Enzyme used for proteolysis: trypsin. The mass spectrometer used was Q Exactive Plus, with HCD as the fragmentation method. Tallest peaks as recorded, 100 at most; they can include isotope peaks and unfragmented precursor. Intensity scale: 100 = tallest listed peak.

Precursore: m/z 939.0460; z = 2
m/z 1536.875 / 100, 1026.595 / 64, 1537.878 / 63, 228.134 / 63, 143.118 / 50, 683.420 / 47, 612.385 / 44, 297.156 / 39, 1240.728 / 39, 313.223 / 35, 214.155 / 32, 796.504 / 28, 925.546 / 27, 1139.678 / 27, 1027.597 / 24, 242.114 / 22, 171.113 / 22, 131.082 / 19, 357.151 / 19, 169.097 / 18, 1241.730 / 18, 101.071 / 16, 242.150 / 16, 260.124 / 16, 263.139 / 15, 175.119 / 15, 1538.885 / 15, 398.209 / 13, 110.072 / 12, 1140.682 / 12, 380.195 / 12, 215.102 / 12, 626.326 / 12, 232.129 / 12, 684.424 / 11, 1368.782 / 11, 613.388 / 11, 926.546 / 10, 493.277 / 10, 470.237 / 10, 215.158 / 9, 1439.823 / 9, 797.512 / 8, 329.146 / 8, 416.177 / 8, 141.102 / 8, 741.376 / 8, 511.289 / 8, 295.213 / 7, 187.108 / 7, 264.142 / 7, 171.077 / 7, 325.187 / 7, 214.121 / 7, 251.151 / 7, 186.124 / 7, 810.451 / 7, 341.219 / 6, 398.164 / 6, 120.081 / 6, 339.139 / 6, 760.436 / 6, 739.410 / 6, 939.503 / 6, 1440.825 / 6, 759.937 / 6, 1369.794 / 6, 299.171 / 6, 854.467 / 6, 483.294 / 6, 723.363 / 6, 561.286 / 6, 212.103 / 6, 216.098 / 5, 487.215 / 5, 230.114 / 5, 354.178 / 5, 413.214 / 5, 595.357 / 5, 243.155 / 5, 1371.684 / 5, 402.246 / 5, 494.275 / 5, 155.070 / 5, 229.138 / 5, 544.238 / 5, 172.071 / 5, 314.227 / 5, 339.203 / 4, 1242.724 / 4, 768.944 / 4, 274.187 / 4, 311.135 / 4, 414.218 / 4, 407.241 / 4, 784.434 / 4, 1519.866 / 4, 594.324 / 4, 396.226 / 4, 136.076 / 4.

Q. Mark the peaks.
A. 175.119 = y1 +R, 274.187 = y2 +V, 402.246 = y3 +Q, 612.385 = y5 +PI, 683.420 = y6 +A, 796.504 = y7 +I, 925.546 = y8 +E, 1026.595 = y9 +T, 1139.678 = y10 +L, 1240.728 = y11 +T, 1368.782 = y12 +Q, 1439.823 = y13 +A, 1536.875 = y14 +P, 768.944 = y14 2+, 171.113 = b2 +GL, 228.134 = b3 +G, 341.219 = b4 +I, 595.357 = y5-NH3, 759.937 = y14-H2O 2+, 143.118 = a2, 313.223 = a4, 141.102 = internal-PA-CO, 169.097 = internal-PA, 212.103 = internal-QT-H2O, 214.155 = internal-IQ-CO, 230.114 = internal-QT, 242.150 = internal-IQ, 297.156 = internal-PAQ, 339.203 = internal-PIQ, 511.289 = internal-PAQTL, 101.071 = Q immonium, 215.158 = internal-IQ-CO 13C, 229.138 = b3 13C, 243.155 = internal-IQ 13C, 314.227 = a4 13C, 613.388 = y5 13C, 684.424 = y6 13C, 760.436 = y14-H2O 2+ 13C, 797.512 = y7 13C, 926.546 = y8 13C, 1027.597 = y9 13C, 1140.682 = y10 13C, 1241.730 = y11 13C, 1242.724 = y11 13C2, 1369.794 = y12 13C, 1440.825 = y13 13C, 1537.878 = y14 13C, 1538.885 = y14 13C2

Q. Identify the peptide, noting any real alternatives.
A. GLGIPAQTLTEIAPIQVR
Reliability: almost certain

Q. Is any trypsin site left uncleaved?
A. No.

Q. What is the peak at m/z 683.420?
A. It is y6 at m/z 683.420: the last 6 residues (APIQVR), charge 1+.